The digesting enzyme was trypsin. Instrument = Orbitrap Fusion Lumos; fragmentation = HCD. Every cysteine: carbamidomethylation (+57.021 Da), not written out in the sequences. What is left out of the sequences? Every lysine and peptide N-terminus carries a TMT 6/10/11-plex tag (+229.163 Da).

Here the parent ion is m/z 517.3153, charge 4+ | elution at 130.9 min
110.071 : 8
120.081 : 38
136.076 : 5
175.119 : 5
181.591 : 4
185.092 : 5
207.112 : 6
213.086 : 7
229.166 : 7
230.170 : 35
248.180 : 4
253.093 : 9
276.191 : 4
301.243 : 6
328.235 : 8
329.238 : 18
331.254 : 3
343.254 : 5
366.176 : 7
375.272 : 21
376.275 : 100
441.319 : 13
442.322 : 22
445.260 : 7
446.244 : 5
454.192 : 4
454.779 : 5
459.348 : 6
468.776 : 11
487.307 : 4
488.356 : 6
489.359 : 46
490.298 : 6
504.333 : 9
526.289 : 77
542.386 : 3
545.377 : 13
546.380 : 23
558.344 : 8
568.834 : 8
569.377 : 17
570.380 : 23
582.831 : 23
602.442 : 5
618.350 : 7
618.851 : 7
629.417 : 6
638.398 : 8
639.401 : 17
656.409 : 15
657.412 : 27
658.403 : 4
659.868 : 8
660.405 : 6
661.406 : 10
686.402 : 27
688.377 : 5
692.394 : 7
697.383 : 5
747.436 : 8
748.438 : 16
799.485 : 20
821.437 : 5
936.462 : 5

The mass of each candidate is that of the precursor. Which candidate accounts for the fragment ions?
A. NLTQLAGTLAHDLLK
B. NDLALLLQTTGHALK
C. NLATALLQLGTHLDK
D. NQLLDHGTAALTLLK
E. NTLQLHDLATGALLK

NTLQLHDLATGALLK, candidate E. Number of matched b and y ions: 6 for A, 2 for B, 1 for C, 3 for D and 12 for E.

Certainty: 0.99
Peak annotations: 376.275 y1, 526.289 b7²⁺, 489.359 y2, 230.170 tag ion, 686.402 b4, 582.831 b8²⁺, 799.485 b5, 468.776 b6²⁺, 253.093 internal-HD, 110.071 immonium H, 659.868 b10-H2O²⁺, 558.344 b3, 618.851 b9²⁺ isotope, 445.260 b2, 618.350 b9²⁺, 366.176 internal-LHD, 688.377 b11-H2O²⁺, 697.383 b11²⁺, 602.442 y3, 658.403 a4
Probably co-isolated: VLQSFSDGLK (3+), giving 442.322 b2, 546.380 y3, 570.380 b3, 657.412 b4, 661.406 y4, 748.438 y5